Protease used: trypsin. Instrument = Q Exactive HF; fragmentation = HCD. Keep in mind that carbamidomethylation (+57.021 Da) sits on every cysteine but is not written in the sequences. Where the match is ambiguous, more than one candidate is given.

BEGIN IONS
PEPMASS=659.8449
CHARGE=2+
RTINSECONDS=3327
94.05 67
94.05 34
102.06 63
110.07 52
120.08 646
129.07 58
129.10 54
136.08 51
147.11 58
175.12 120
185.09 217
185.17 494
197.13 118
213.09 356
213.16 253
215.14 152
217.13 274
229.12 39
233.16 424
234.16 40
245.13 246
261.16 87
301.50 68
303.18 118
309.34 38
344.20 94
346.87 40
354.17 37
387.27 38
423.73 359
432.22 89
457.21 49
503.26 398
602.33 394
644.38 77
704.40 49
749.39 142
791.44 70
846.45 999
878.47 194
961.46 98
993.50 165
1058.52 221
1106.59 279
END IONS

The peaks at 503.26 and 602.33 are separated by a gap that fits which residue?
Gap: 99.07 | Match: valine (V) | Residue mass: 99.07

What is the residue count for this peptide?
Its length is 12 residues.

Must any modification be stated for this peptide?
No reportable modification.

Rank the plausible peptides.
1) FLPDPFVAEAGR (prob. 99%)

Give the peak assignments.
y1	175.12
y3	303.18
y4	432.22
y5	503.26
y6	602.33
y7	749.39
y8	846.45
y8^2+	423.73
y9	961.46
y10	1058.52
b2	261.16
a2	233.16
int AG	129.07
int PD-28	185.09
int PD	213.09
int PF-28	217.13
int PF	245.13
int PFV	344.20
int PDPF	457.21
immonium E	102.06
immonium F	120.08
Likely interfering peptide: IVLDSFQEIVR, 2+, precursor 659.87. Ions: b2 213.16, y3 387.27, y5 644.38, y6 791.44, y7 878.47, y8 993.50, y9 1106.59